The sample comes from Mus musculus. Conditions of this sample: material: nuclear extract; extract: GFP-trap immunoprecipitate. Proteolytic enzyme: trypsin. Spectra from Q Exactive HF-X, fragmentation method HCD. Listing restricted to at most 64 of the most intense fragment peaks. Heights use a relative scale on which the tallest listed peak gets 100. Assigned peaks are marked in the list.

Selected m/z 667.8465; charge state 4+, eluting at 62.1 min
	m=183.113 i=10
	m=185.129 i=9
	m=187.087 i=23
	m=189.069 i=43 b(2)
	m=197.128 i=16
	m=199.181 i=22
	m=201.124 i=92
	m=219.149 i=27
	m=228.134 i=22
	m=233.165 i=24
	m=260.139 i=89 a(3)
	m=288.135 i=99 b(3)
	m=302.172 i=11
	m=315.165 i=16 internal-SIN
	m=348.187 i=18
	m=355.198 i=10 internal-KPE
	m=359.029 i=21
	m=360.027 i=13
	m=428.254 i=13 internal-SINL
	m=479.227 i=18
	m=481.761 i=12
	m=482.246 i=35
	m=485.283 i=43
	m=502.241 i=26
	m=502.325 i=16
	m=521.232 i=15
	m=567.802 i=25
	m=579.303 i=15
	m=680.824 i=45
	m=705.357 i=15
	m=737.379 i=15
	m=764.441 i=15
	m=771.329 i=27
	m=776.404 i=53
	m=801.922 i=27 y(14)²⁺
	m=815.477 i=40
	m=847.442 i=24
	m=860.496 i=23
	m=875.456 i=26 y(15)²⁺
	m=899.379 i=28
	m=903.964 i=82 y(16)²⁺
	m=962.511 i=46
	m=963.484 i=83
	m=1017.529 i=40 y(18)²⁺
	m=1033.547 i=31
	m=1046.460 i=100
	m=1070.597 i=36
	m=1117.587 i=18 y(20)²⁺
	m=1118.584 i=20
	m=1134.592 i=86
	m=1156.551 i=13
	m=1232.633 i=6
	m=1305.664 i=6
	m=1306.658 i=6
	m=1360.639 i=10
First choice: GMVFSINLGFSDLTNKEGKKPEEK
How sure: 0.90
Mods: none; Chemical formula: C118H190N30O38S; Precursor mass error: -0.3 ppm; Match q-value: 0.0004; Measured neutral mass: 2667.357 Da; Order not shown by the fragments: G1-M2, S5-I6, N7-L8, S11-K24
Looks chimeric with: TWFQEYMNSK (2+), giving 348.187 y(3), 479.227 y(4), 771.329 y(6), 1046.460 y(8)